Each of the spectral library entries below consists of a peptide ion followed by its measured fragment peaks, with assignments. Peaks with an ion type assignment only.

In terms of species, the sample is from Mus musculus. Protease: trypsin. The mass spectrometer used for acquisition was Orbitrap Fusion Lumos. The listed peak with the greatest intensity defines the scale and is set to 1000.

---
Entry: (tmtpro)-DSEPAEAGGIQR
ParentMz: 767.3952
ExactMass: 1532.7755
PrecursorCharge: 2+
mz: [158.0922, 175.1187, 286.1507, 298.1394, 303.1771, 305.2143, 369.1764, 420.2408, 473.2820, 483.2191, 507.2730, 513.2769, 530.3036, 584.3139, 601.3407, 608.3200, 636.3153, 730.3836, 733.3674, 801.4191, 804.4044, 881.4470, 898.4717, 933.4453, 1004.4836, 1027.5149, 1061.5059, 1096.5352, 1118.5253]
intensity: [101, 650, 335, 378, 118, 91, 153, 489, 70, 169, 213, 88, 167, 94, 1000, 271, 755, 89, 131, 86, 262, 128, 826, 112, 122, 142, 78, 123, 270]
annotation: ["y1-17", "y1", "y2-17", "EPA internal", "y2", "tag ion", "PAEA internal", "b1", "y4", "PAEAGG internal", "b2", "y5-17", "y5", "y6-17", "y6", "a3", "b3", "y7", "b4", "y8", "b5", "y9-17", "y9", "b6", "b7", "y10", "b8", "y11-18", "b9"]
Certainty: high

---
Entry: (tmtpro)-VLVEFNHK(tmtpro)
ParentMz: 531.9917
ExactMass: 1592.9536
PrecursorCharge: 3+
mz: [110.0709, 120.0803, 305.2137, 376.2869, 404.2819, 451.3190, 517.3659, 588.3776, 616.4339, 702.4213, 745.4760, 892.5442, 1006.5856]
intensity: [386, 396, 408, 264, 921, 1000, 767, 545, 414, 100, 546, 114, 136]
annotation: ["imm. H", "imm. F", "tag ion", "a1", "b1", "y1", "b2", "y2", "b3", "y3", "b4", "b5", "b6"]
Certainty: high

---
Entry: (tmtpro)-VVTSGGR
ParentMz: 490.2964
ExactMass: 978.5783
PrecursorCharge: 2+
mz: [112.0867, 158.0921, 175.1187, 215.1136, 232.1400, 272.1367, 289.1615, 305.2140, 359.1669, 376.1933, 376.2874, 404.2824, 460.2146, 477.2409, 481.2906, 503.3506, 559.2828, 576.3093, 586.3875, 604.3983, 691.4298]
intensity: [150, 461, 1000, 149, 67, 304, 123, 185, 229, 153, 203, 542, 196, 155, 58, 313, 130, 269, 59, 129, 51]
annotation: ["imm. R-17", "y1-17", "y1", "y2-17", "y2", "y3-17", "y3", "tag ion", "y4-17", "y4", "a1", "b1", "y5-17", "y5", "parent-18(2+)", "b2", "y6-17", "y6", "b3-18", "b3", "b4"]
Certainty: high

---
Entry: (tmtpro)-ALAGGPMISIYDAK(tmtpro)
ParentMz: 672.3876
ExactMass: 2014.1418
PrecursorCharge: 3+
mz: [136.0754, 173.1281, 201.1052, 201.1230, 229.1001, 279.0970, 305.2141, 348.2563, 376.2518, 451.3194, 489.3350, 522.3564, 560.3721, 617.3936, 637.3832, 646.4202, 674.4149, 771.4675, 800.4462, 874.5135, 902.5071, 913.5295, 1000.5612, 1015.5896, 1084.6125, 1102.6230]
intensity: [73, 39, 18, 30, 18, 17, 101, 44, 75, 393, 96, 203, 125, 150, 173, 15, 1000, 161, 234, 66, 258, 27, 47, 24, 124, 42]
annotation: ["imm. Y", "IS-28 internal", "PM-28 internal", "IS internal", "PM internal", "YD internal", "tag ion", "a1", "b1", "y1", "b2", "y2", "b3", "b4", "y3", "a5", "b5", "b6", "y4", "a7", "b7", "y5", "y6", "b8", "b9-18", "b9"]
Certainty: high

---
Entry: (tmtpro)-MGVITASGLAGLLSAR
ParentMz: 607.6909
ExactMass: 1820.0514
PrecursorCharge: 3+
mz: [143.1176, 145.0969, 158.0921, 171.1125, 173.0918, 175.1187, 197.1281, 215.1387, 229.1292, 242.1496, 246.1557, 258.1449, 305.2142, 316.1612, 329.1816, 333.1878, 429.2452, 436.2545, 446.2717, 493.2758, 559.3558, 564.3490, 592.3440, 599.3506, 616.3770, 677.4332, 687.4139, 705.4279, 788.4649, 800.4975, 806.4756, 857.5186, 859.5025, 877.5121, 926.5375, 944.5500, 946.5341, 964.5438, 997.5760, 1003.5548, 1015.5874, 1021.5650, 1098.6241, 1116.6342]
intensity: [25, 27, 27, 20, 29, 90, 81, 27, 23, 36, 39, 28, 28, 47, 16, 101, 24, 78, 123, 285, 77, 171, 1000, 17, 596, 32, 533, 515, 525, 131, 354, 302, 179, 69, 30, 364, 57, 32, 22, 162, 129, 162, 32, 104]
annotation: ["GL-28 internal", "TA-28 internal", "y1-17", "GL internal", "TA internal", "y1", "IT-18 internal", "IT internal", "y2-17", "GLA internal", "y2", "SGL internal", "tag ion", "y3-17", "ASGL internal", "y3", "y4-17", "b1", "y4", "b2", "y5", "a3", "b3", "y6-17", "y6", "a4", "y7", "b4", "b5-18", "y8", "b5", "y9", "b6-18", "b6", "y10-18", "y10", "b7-18", "b7", "y11-18", "b8-18", "y11", "b8", "y12-18", "y12"]
Certainty: high